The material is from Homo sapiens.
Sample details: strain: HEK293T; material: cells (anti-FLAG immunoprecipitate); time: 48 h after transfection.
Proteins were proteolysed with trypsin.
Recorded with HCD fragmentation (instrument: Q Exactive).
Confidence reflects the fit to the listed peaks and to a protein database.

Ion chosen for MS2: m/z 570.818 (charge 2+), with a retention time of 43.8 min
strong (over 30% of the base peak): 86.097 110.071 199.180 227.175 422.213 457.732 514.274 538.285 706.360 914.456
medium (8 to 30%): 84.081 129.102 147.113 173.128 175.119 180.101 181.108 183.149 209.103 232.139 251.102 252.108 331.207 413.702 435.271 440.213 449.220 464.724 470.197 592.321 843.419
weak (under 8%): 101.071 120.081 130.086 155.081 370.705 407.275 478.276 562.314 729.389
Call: ILAHNNFVGR
P(correct): 0.99
Modified residues: none
Monoisotopic mass: 1139.6200 Da
Explained intensity: 73%
Measured neutral mass: 1139.621 Da
Peak annotations: 86.097 immonium L/I, 110.071 immonium H, 120.081 immonium F, 175.119 y_1, 181.108 internal-AH-CO, 199.180 a_2, 209.103 internal-AH, 227.175 b_2, 232.139 y_2, 252.108 internal-HN, 331.207 y_3, 407.275 a_4, 413.702 y_7-NH3 2+, 422.213 y_7 2+, 435.271 b_4, 449.220 y_8-NH3 2+, 457.732 y_8 2+, 478.276 y_4, 514.274 y_9 2+, 592.321 y_5, 706.360 y_6, 843.419 y_7, 914.456 y_8